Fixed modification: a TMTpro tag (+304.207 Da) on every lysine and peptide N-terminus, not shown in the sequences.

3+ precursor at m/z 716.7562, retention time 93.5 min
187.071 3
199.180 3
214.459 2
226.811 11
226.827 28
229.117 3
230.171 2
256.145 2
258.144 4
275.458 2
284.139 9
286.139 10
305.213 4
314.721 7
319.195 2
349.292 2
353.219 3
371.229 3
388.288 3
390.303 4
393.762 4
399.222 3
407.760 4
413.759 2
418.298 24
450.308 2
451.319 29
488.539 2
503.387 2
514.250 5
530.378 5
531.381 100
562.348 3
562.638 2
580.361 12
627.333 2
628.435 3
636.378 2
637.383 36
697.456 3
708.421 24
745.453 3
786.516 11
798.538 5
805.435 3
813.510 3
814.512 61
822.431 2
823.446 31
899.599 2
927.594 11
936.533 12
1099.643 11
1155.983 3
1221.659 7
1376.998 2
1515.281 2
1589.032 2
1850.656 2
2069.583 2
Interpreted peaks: 451.319 y1 | 580.361 y2 | 637.383 y3 | 319.195 y3^2+ | 708.421 y4 | 823.446 y5 | 936.533 y6 | 1221.659 y9 | 418.298 b1 | 531.381 b2 | 628.435 b3 | 814.512 b4 | 927.594 b5 | 1099.643 b7 | 562.348 y2-18 | 805.435 y5-18 | 390.303 a1 | 503.387 a2 | 786.516 a4 | 899.599 a5 | 187.071 int. DA | 229.117 int. ID | 256.145 int. PW-28 | 284.139 int. PW | 286.139 int. IDG | 399.222 int. IDGL | 305.213 intact tag
Candidate: LLPWIDGLLDAGEK [confident]
Modified residues: only the fixed ones | Molecular formula: C88[13C]14H164N18[15N]4O27 | Calculated mass: 2147.2487 Da | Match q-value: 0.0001 | Order not fixed by the main ion series: D6-G7

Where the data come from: Digestion protease: trypsin. These spectra were measured on Orbitrap Fusion Lumos.